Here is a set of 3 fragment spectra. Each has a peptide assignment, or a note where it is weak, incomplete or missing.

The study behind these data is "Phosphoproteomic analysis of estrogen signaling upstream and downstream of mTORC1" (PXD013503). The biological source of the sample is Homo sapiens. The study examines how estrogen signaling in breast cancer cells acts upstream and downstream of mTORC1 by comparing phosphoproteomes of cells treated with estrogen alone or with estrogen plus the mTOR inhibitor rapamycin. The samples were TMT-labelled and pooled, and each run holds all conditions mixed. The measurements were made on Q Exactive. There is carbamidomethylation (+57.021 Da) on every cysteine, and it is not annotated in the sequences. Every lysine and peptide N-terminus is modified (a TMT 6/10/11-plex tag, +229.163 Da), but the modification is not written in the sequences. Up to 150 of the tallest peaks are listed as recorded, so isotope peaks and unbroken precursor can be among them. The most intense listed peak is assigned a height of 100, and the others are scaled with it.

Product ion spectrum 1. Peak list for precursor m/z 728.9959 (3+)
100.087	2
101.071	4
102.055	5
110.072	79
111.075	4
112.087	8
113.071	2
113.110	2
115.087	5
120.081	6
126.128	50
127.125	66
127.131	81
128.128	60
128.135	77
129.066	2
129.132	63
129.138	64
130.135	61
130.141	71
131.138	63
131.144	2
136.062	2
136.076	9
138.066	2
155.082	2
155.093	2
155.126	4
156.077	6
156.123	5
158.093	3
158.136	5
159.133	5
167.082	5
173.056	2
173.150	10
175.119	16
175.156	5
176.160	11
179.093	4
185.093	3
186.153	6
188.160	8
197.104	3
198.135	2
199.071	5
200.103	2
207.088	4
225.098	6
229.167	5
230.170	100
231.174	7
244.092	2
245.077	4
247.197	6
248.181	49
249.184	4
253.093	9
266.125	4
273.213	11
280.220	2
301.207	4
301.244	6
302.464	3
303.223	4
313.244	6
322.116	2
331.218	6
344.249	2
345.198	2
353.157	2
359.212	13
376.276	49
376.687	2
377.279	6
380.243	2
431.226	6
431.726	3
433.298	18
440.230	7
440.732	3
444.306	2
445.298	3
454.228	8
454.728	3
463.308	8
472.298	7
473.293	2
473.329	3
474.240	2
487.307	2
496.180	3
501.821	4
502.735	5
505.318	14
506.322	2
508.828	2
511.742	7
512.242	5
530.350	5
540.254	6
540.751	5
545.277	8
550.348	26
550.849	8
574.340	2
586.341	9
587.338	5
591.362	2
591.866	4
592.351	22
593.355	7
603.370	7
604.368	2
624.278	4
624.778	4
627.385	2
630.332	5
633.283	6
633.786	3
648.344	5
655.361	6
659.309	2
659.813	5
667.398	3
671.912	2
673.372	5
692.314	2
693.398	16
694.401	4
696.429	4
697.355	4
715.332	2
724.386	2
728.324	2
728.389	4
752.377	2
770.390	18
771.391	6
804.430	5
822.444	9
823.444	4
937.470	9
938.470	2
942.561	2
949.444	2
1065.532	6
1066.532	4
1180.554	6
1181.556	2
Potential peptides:
1. ELNS(+79.97)N(+0.98)HDGADETSEK 90%
Modified residues: phosphorylation on S4 and deamidation on N5; Molecular formula: C80[13C]8H140N21[15N]2O39P; Monoisotopic mass: 2183.9625 Da; Error: +1.5 ppm
Fragment matches: 102.055 [immonium E] | 110.072 [immonium H] | 111.075 [immonium H iso1] | 126.128 [reporter] | 127.125 [reporter] | 127.131 [reporter] | 128.128 [reporter] | 128.135 [reporter] | 129.132 [reporter] | 129.138 [reporter] | 130.135 [reporter] | 130.141 [reporter] | 131.138 [reporter] | 131.144 [reporter] | 230.170 [tag ion] | 231.174 [tag ion iso1] | 244.092 [int DGA] | 331.218 [a1] | 359.212 [b1] | 376.276 [y1] | 377.279 [y1 iso1] | 444.306 [a2] | 454.228 [b6-H3PO4²⁺] | 454.728 [b6-H3PO4²⁺ iso1] | 472.298 [b2] | 473.293 [b2 iso1] | 487.307 [y2-H2O] | 505.318 [y2] | 506.322 [y2 iso1] | 511.742 [b7-H3PO4²⁺] | 512.242 [b7-H3PO4²⁺ iso1] | 540.254 [b8-H3PO4²⁺] | 540.751 [b8-H3PO4²⁺ iso1] | 574.340 [y3-H2O] | 586.341 [b3] | 587.338 [b3 iso1] | 592.351 [y3] | 593.355 [y3 iso1] | 633.283 [b10-H3PO4²⁺] | 633.786 [b10-H3PO4²⁺ iso1] | 655.361 [b4-H3PO4] | 659.309 [y10²⁺] | 693.398 [y4] | 694.401 [y4 iso1] | 770.390 [b5-H3PO4] | 771.391 [b5-H3PO4 iso1] | 804.430 [y5-H2O] | 822.444 [y5] | 823.444 [y5 iso1] | 937.470 [y6] | 938.470 [y6 iso1] | 1065.532 [y8] | 1066.532 [y8 iso1] | 1180.554 [y9] | 1181.556 [y9 iso1]

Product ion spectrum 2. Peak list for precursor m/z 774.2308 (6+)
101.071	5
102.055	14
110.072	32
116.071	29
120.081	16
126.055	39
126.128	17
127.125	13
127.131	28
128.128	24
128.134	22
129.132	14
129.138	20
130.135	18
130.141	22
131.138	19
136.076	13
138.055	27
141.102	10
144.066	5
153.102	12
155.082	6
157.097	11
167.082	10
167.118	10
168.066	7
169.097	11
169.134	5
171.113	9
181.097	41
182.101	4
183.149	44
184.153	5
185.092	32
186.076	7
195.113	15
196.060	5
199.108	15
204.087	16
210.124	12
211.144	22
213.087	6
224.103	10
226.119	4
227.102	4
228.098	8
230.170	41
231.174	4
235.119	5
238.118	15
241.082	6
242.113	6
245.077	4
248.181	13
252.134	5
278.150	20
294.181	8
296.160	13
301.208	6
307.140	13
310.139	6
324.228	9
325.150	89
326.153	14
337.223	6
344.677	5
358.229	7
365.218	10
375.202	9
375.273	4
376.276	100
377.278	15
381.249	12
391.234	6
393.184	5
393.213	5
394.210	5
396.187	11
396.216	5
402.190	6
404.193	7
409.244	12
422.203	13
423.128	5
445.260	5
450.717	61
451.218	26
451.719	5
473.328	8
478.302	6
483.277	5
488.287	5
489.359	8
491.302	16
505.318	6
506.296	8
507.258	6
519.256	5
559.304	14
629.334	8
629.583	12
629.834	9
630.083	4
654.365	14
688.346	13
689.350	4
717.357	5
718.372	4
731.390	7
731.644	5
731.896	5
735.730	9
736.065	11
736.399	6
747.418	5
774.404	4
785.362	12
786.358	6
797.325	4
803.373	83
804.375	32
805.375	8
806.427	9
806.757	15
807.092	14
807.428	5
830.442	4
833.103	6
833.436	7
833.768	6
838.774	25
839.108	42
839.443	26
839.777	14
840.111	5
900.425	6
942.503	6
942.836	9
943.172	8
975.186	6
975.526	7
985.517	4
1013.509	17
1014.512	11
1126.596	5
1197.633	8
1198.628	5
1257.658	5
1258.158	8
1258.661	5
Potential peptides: no peptide assigned

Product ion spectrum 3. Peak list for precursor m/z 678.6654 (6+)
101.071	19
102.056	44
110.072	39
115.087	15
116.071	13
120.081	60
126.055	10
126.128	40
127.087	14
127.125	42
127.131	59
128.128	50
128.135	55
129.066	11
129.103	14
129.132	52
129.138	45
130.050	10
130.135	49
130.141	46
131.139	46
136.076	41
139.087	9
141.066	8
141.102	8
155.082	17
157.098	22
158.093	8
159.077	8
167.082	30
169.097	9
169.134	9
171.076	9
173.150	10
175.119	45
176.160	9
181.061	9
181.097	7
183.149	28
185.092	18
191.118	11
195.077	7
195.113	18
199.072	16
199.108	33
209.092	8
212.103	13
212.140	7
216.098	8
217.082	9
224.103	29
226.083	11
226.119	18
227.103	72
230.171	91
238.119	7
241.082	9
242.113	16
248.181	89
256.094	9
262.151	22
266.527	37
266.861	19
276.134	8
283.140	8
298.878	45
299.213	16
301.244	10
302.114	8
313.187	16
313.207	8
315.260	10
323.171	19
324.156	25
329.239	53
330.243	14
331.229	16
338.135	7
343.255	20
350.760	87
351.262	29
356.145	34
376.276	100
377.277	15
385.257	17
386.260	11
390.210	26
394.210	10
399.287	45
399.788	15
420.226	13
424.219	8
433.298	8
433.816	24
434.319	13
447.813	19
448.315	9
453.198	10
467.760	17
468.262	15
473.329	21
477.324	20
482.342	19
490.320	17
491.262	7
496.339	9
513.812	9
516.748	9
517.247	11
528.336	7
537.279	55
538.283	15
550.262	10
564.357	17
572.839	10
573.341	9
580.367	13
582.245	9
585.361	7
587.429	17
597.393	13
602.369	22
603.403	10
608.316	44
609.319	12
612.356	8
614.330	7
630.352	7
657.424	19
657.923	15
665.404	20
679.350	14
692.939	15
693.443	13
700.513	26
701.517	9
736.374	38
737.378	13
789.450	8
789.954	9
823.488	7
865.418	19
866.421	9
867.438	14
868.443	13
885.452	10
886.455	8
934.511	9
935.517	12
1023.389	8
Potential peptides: none found